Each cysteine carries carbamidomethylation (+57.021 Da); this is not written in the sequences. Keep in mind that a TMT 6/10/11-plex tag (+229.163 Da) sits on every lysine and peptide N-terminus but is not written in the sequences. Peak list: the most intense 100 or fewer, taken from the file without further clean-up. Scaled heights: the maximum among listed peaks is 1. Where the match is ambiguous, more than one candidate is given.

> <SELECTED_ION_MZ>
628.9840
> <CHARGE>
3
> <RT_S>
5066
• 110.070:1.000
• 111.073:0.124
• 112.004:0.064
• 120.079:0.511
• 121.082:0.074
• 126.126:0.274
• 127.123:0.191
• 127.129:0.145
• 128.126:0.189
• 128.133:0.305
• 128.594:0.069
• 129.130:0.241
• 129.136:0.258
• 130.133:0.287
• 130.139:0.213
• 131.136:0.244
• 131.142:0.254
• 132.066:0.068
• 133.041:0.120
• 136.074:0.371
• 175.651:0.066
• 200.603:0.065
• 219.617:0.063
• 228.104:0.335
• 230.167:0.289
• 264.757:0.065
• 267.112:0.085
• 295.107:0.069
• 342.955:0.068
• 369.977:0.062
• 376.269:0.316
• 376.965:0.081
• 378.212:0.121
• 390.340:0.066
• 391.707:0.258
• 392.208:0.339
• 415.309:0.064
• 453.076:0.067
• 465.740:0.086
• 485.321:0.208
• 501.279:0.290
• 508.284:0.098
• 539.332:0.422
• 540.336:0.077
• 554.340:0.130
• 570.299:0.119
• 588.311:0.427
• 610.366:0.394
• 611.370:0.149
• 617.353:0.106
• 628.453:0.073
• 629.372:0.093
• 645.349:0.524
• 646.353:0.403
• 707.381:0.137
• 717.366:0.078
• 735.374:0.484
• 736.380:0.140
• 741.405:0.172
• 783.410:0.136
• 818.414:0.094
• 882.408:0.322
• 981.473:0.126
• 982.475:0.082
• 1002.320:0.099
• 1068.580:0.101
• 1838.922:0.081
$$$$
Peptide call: GVN(deam)SFM(ox)VYMAYK
Assignment confidence: 0.95
Modifications: deamidation on N3 and oxidation on M6
Elemental formula: C81[13C]8H135N15[15N]2O23S2
Precursor error: -14.1 ppm
Bond coverage: 9 of 11
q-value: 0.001
Protein: Dihydropyrimidinase-related protein 3 (Dpysl3, Q62188)
Position in protein: 160-171
Ions assigned: 120.079 [immonium F]; 121.082 [immonium F 13C]; 126.126 [reporter]; 127.123 [reporter]; 127.129 [reporter]; 128.126 [reporter]; 128.133 [reporter]; 129.130 [reporter]; 129.136 [reporter]; 130.133 [reporter]; 130.139 [reporter]; 131.136 [reporter]; 131.142 [reporter]; 136.074 [immonium Y]; 230.167 [intact tag]; 267.112 [int FM(ox)-CO]; 295.107 [int FM(ox)]; 376.269 [y1]; 501.279 [b3]; 539.332 [y2]; 540.336 [y2 13C]; 570.299 [b4-H2O]; 588.311 [b4]; 610.366 [y3]; 611.370 [y3 13C]; 707.381 [a5]; 717.366 [b5-H2O]; 735.374 [b5]; 736.380 [b5 13C]; 741.405 [y4]; 818.414 [b6-CH4SO]; 882.408 [b6]; 981.473 [b7]; 982.475 [b7 13C]

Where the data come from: Sample: Mus musculus. Experimental condition: run type: fraction series; material: striatum; mixed conditions: vehicle + L-dopa and sitagliptin + L-dopa; fraction: fraction 11. The protease here was trypsin. Which instrument and fragmentation? Orbitrap Exploris 240 and HCD.